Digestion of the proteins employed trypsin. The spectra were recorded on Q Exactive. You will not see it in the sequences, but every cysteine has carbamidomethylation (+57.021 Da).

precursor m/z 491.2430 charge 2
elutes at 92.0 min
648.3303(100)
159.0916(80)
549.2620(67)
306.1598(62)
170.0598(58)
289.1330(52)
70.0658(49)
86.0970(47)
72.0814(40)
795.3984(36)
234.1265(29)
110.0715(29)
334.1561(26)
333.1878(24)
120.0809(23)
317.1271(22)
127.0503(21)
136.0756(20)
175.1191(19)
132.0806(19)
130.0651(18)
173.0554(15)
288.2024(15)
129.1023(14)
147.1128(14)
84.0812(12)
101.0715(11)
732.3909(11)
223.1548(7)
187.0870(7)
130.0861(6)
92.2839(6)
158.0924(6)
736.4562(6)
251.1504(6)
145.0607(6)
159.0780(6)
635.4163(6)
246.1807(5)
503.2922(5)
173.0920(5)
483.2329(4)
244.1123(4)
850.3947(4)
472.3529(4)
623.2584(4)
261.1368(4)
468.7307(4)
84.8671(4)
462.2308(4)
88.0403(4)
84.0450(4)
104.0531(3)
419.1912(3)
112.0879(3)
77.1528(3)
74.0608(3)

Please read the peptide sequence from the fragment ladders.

Precursor: m/z 491.2430; charge: 2+; neutral mass: 980.471 Da.

y series, reading in from the C-terminus, initial value water plus a proton (19.018):
y1 175.1191: +156.1013 = R
y3 333.1878: +158.0687 = a gap that fits A + S, or G + T (order open)
y4 462.2308: +129.0430 = E
y5 549.2620: +87.0312 = S
y6 648.3303: +99.0683 = V
y7 795.3984: +147.0681 = F
What remains between the final y ion and the whole peptide (MH+)? 186.08 = W

These singly charged ions give only part of the sequence: WFVSE[158.0687 Da]R.

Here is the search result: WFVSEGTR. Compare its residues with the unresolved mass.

GT weighs 158.069, for the gap of 158.0687.
The whole peptide comes to 980.472 Da, against 980.471 measured.

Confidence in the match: secure, 99%
Peak annotations: 72.0814 (Imm-V) | 74.0608 (Imm-T) | 84.0450 (Imm-E-H2O) | 112.0879 (Imm-R-NH3) | 120.0809 (Imm-F) | 158.0924 (y1-NH3+) | 159.0780 (int(GT)) | 159.0916 (Imm-W) | 175.1191 (y1+) | 306.1598 (a2+) | 333.1878 (y3+) | 334.1561 (b2+) | 462.2308 (y4+) | 549.2620 (y5+) | 648.3303 (y6+) | 795.3984 (y7+)